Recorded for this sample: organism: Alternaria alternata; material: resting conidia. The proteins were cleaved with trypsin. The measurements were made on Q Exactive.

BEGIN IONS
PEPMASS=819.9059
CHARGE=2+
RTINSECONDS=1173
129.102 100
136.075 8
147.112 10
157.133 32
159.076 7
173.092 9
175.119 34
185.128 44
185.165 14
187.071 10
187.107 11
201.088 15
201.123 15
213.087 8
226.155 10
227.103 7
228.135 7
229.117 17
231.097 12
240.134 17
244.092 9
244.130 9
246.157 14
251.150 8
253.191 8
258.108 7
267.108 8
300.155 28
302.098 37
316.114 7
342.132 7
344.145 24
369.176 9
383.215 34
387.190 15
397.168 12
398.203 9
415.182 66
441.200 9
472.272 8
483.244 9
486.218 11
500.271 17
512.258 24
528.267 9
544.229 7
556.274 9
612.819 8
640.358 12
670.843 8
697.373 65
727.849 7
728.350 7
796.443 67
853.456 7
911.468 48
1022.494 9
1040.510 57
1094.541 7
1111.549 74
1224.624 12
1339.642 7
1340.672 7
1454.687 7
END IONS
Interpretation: LADDLAEDVGKEHAR (99%)
Calculated mass: 1637.8009 Da | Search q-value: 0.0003 | Protein match: ARM repeat-containing protein (AA0117_g11691, A0A177DAA5) | Neutral mass: 1637.797 Da
Fragment matches: 157.133 is a2 | 159.076 is internal AD-28 | 173.092 is internal AE-28 | 175.119 is y1 | 185.128 is b2 | 187.071 is internal AD | 201.088 is internal AE | 201.123 is internal DL-28 | 229.117 is internal DL | 246.157 is y2 | 267.108 is internal EH | 300.155 is b3 | 302.098 is internal ADD | 316.114 is internal AED | 344.145 is internal DDL | 383.215 is y3 | 387.190 is a4 | 397.168 is b4-18 | 415.182 is b4 | 500.271 is a5 | 512.258 is y4 | 528.267 is b5 | 556.274 is y10(2+) | 612.819 is y11(2+) | 640.358 is y5 | 697.373 is y6 | 727.849 is y13(2+) | 728.350 is b7 | 796.443 is y7 | 911.468 is y8 | 1022.494 is y9-18 | 1040.510 is y9 | 1111.549 is y10 | 1224.624 is y11 | 1454.687 is y13